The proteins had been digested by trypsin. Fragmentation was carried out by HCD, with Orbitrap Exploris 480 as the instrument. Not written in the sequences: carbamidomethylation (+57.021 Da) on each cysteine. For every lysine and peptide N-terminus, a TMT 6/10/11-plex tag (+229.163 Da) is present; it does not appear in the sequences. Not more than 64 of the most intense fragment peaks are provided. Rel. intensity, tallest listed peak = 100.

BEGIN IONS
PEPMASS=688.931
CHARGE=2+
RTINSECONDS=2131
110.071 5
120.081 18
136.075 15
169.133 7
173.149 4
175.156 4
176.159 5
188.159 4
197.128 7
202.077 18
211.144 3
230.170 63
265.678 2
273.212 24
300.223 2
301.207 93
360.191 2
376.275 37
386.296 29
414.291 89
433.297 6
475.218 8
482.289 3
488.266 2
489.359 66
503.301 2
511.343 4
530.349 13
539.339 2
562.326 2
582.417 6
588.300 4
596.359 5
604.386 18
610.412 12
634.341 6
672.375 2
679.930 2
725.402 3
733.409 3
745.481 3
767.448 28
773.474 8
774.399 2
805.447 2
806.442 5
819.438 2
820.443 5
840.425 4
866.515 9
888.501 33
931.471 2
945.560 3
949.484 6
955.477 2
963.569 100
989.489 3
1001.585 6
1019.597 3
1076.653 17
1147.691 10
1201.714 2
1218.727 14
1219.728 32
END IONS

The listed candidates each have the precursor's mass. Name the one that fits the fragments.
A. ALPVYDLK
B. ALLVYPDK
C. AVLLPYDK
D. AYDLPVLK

A, namely ALPVYDLK.

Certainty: confident
Explained peaks: {"y6": 963.57, "b1": 301.21, "b2": 414.29, "y2": 489.36, "intact tag": 230.17, "y1": 376.28, "b6": 888.50, "a2": 386.30, "y4": 767.45, "a1": 273.21, "y3": 604.39, "y7": 1076.65, "Imm-Y": 136.08, "b4": 610.41, "y5": 866.52, "PVYD internal": 475.22, "b5": 773.47, "PV-CO internal": 169.13, "PV internal": 197.13, "b7": 1001.59, "a4": 582.42, "b3": 511.34, "PVYDL internal": 588.30, "y6-H2O": 945.56, "a5": 745.48, "y6²⁺": 482.29, "LP internal": 211.14, "parent-H2O²⁺": 679.93, "PVY internal": 360.19}